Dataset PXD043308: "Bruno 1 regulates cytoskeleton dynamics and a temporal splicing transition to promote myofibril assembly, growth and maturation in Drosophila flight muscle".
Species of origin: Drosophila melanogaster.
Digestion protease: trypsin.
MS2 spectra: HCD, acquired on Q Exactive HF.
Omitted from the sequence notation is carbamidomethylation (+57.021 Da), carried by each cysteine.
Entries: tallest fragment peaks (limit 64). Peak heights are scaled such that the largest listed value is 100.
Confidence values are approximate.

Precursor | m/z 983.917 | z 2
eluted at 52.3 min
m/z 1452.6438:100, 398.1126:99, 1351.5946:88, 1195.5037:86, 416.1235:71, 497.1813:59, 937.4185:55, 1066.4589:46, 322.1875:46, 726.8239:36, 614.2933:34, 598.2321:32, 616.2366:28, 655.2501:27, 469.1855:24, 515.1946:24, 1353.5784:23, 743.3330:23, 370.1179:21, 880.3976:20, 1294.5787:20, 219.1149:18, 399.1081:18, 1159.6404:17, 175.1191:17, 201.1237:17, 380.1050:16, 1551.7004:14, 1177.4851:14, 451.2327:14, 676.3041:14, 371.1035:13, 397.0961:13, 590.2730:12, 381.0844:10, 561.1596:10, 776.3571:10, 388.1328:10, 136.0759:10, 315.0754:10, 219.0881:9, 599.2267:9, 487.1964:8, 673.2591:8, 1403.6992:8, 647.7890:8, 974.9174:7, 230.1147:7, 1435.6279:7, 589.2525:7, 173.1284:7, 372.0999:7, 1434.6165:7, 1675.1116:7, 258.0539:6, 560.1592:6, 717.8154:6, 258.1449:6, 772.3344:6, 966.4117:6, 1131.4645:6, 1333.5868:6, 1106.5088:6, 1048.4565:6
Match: CN[Ammonia-loss]GTVTGVEEGHEYEFR
Posterior probability: 0.75
Close rivals: other, probability 0.25
Precursor neutral mass: 1965.819 Da
Ions assigned:
175.1191 y1 +R
322.1875 y2 +F
451.2327 y3 +E
614.2933 y4 +Y
743.3330 y5 +E
880.3976 y6 +H
937.4185 y7 +G
1066.4589 y8 +E
1195.5037 y9 +E
1294.5787 y10 +V
647.7890 y10(2+)
1351.5946 y11 +G
676.3041 y11(2+)
1452.6438 y12 +T
726.8239 y12(2+)
1551.7004 y13 +V
776.3571 y13(2+)
258.0539 b2 +CN[Ammonia-loss]
315.0754 b3 +G
416.1235 b4 +T
515.1946 b5 +V
616.2366 b6 +T
673.2591 b7 +G
772.3344 b8 +V
1048.4565 y8-18
1177.4851 y9-18
589.2525 y9-18(2+)
1333.5868 y11-18
1434.6165 y12-18
1435.6279 y12-17
717.8154 y12-18(2+)
398.1126 b4-18
497.1813 b5-18
598.2321 b6-18
655.2501 b7-18
487.1964 a5
974.9174 prec-18(2+)
173.1284 int(TV-28)
201.1237 int(TV)
258.1449 int(GTV)
136.0759 Imm-Y